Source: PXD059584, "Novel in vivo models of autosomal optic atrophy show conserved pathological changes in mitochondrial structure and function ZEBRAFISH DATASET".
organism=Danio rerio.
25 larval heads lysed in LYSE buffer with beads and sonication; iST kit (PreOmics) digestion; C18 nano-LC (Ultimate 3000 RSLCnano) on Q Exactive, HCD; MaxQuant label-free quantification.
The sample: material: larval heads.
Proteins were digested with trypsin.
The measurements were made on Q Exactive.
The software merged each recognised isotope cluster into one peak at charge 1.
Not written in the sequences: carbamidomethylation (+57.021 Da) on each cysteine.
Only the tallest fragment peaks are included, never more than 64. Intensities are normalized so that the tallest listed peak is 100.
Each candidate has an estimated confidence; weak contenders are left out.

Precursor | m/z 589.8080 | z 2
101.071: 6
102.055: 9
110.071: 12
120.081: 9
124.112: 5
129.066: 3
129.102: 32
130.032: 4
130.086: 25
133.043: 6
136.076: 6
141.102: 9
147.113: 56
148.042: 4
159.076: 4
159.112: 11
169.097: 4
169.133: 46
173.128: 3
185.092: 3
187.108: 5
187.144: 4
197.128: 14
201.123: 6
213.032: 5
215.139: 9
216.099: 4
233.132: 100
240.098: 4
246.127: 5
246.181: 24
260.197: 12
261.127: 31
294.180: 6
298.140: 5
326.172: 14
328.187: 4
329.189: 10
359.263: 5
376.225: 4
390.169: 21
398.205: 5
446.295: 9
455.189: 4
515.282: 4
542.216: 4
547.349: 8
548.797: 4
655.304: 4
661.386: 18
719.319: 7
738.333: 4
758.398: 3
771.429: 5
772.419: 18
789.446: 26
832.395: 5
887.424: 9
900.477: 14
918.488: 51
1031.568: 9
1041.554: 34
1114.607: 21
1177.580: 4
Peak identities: 147.113 is y1 +K, 246.181 is y2 +V, 359.263 is y3 +I, 446.295 is y4 +S, 547.349 is y5 +T, 661.386 is y6 +N, 789.446 is y7 +Q, 918.488 is y8 +E, 1031.568 is y9 +L, 261.127 is b2 +M(+15.99)L, 390.169 is b3 +E, 129.102 is y1-H2O, 130.086 is y1-NH3, 771.429 is y7-H2O, 772.419 is y7-NH3, 900.477 is y8-H2O, 197.128 is b2-CH4SO, 326.172 is b3-CH4SO, 233.132 is a2, 173.128 is int(SI-CO), 201.123 is int(SI), 216.099 is int(NT), 101.071 is Imm-Q, 102.055 is Imm-E
Top candidate: M(+15.99)LEQNTSIVK (99%)
Modified residues: oxidation on M1 | Formula: C49H87N13O18S | Monoisotopic mass: 1177.6013 Da | Precursor error: +0.1 ppm | Bonds covered: 9 of 9 | Protein: Tropomodulin-2 isoform X1 (tmod2, A0AB32T8L0) | Precursor neutral mass: 1177.601 Da | Order taken from the database: none